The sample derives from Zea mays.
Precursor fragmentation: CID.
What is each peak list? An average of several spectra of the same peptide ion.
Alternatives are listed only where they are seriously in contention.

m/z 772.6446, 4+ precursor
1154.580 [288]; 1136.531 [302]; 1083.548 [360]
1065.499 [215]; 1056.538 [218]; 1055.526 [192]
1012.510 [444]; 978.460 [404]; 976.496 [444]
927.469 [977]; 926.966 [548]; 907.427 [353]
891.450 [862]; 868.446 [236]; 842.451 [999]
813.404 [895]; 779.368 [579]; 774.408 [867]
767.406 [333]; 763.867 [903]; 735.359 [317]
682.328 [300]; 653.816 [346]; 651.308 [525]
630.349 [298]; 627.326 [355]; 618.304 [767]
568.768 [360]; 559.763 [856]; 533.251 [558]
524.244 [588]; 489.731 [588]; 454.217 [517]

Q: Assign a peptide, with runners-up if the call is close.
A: RGGAPPDQQASAVAGVVGTDVAASGTHGAVEVR
P(correct): 0.99

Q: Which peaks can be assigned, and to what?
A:
- 454.217: b9++
- 489.731: b10++
- 524.244: b11-H2O++
- 533.251: b11++
- 559.763: b12-H2O++
- 568.768: b12++
- 618.304: b13++
- 627.326: y13++
- 630.349: y6
- 651.308: b7
- 653.816: b14++
- 682.328: b15++
- 735.359: y15++
- 763.867: y16++
- 767.406: y7
- 779.368: b8
- 813.404: y17++
- 868.446: y8
- 891.450: y19++
- 907.427: b9
- 926.966: y20++
- 927.469: y20++ M+1
- 976.496: y21++
- 978.460: b10
- 1012.510: y10
- 1055.526: y23++
- 1065.499: b11
- 1083.548: y11
- 1136.531: b12
- 1154.580: y12

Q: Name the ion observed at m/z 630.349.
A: What appears at m/z 630.349 is y6, namely the last 6 residues (GAVEVR), charge 1+.